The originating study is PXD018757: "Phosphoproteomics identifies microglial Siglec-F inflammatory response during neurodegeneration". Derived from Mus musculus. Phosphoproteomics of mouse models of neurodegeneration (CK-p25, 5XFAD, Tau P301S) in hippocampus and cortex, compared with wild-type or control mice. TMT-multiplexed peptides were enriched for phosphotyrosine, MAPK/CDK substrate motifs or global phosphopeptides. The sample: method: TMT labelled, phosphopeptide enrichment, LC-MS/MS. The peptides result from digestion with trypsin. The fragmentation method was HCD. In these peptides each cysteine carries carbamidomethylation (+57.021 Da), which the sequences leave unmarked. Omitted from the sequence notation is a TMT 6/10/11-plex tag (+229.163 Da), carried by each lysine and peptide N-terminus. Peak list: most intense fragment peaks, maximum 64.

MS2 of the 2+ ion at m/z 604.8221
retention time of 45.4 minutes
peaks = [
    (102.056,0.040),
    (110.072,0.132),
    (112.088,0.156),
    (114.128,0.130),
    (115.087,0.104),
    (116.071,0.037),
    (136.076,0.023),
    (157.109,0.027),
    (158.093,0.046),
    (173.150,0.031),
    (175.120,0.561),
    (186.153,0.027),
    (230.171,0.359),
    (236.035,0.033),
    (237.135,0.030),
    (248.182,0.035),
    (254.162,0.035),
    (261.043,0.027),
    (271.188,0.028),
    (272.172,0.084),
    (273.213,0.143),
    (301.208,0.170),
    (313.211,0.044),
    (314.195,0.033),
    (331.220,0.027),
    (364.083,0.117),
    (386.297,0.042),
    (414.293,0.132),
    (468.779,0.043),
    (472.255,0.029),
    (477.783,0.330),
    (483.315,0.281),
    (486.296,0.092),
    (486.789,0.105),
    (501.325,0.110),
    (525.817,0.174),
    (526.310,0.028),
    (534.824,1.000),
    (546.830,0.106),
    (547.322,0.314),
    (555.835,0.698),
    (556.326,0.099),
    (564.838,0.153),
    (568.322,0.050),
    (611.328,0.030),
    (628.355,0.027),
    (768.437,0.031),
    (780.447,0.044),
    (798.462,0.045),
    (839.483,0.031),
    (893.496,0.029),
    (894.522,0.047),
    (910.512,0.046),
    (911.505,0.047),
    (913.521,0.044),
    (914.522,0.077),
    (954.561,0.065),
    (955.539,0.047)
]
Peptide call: ALS(+79.97)PAERR (confident)
Elemental formula: C45[13C]4H87N15[15N]O17P
Calculated monoisotopic mass: 1207.6277 Da
Precursor error: +1.6 ppm
Intensity explained: 42%
Protein match: Protein scribble homolog (Scrib, Q80U72)
Location: 1494-1501
Species: Mus musculus
Precursor neutral mass: 1207.630 Da
Explained peaks: 175.120 -> y1, 331.220 -> y2, 628.355 -> y5, 301.208 -> b1, 414.293 -> b2, 157.109 -> y1-H2O, 158.093 -> y1-NH3, 313.211 -> y2-H2O, 314.195 -> y2-NH3, 611.328 -> y5-NH3, 483.315 -> b3-H3PO4, 780.447 -> b6-H3PO4, 468.779 -> b7-H3PO4++, 273.213 -> a1, 386.297 -> a2, 555.835 -> prec-H3PO4++, 102.056 -> imm(E), 112.088 -> imm(R-NH3), 230.171 -> intact tag